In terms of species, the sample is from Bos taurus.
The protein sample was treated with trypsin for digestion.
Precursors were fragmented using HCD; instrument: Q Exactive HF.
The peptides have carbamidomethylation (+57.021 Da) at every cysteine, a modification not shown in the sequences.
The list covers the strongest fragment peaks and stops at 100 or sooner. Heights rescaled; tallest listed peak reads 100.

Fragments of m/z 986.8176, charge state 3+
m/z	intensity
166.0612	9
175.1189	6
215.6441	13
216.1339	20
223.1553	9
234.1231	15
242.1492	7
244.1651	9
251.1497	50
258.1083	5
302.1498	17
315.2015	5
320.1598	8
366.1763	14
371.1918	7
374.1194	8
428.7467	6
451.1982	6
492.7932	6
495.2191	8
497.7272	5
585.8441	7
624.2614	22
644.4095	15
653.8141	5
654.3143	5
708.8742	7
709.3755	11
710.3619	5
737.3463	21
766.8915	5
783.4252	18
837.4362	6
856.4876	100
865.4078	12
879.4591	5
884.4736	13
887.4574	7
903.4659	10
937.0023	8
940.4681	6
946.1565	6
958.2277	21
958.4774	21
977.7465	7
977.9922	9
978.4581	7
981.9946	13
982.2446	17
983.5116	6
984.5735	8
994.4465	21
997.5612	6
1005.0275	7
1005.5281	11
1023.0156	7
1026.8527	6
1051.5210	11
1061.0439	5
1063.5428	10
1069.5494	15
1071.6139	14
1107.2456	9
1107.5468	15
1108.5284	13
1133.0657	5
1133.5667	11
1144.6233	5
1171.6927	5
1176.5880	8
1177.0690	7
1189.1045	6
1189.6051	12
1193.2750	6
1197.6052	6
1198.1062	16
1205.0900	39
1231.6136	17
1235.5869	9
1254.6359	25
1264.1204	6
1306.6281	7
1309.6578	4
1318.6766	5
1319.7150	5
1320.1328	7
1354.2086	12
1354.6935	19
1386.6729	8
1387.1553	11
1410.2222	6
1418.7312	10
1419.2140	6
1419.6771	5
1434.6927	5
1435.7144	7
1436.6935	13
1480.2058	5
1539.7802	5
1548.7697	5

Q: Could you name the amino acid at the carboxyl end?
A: Lysine, written K.

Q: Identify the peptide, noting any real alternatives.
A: ATFMVGSYGPRPEEYEFLTPIEEAPK
Est. probability: 99%

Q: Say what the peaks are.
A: 244.1651 [y2], 302.1498 [b3-H2O], 315.2015 [y3], 320.1598 [b3], 451.1982 [b4], 710.3619 [y12-NH3++], 783.4252 [y7], 884.4736 [y8], 997.5612 [y9], 1023.0156 [y17++], 1051.5210 [y18++], 1133.0657 [y19++], 1133.5667 [y19++ 13C], 1144.6233 [y10], 1176.5880 [y20++], 1205.0900 [y21++], 1254.6359 [y22++], 1320.1328 [y23++], 1418.7312 [y12-H2O], 1419.6771 [y12-NH3], 1548.7697 [y13-NH3]
Likely also present: LHDEEIQELQAQIQEQHVQIDMDVSKPDLTAALR/4 at m/z 986.00, with 175.1189 [y1], 251.1497 [b2], 366.1763 [b3], 495.2191 [b4], 624.2614 [b5], 644.4095 [y6], 737.3463 [b6], 856.4876 [y8], 865.4078 [b7], 994.4465 [b8], 1071.6139 [y10], 1235.5869 [b10], 1306.6281 [b11], 1434.6927 [b12]